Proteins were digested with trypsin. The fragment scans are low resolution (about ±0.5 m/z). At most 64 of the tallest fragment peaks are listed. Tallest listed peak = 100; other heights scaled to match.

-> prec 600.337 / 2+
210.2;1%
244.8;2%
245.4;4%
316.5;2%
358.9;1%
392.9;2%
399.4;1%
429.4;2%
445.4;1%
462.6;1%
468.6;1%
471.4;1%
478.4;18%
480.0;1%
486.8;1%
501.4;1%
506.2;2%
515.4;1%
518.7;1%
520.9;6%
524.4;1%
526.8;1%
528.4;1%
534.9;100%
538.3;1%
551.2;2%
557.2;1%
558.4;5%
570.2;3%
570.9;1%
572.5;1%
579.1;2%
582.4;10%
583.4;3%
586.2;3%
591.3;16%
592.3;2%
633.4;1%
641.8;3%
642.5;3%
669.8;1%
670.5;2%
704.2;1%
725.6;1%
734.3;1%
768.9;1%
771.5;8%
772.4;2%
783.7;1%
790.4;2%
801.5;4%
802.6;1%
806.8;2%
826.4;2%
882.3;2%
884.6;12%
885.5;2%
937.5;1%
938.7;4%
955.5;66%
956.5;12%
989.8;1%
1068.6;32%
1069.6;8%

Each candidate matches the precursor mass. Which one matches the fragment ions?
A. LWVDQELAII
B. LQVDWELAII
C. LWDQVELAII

Which one? A, LWVDQELAII.

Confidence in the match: 99%
Matched peaks:
* 245.4 = y2
* 429.4 = y4
* 558.4 = y5
* 591.3 = prec-H2O 2+
* 642.5 = b5
* 771.5 = b6
* 772.4 = b6 isotope
* 801.5 = y7
* 802.6 = y7 isotope
* 884.6 = b7
* 885.5 = b7 isotope
* 938.7 = b8-NH3
* 955.5 = b8
* 956.5 = b8 isotope
* 1068.6 = b9
* 1069.6 = b9 isotope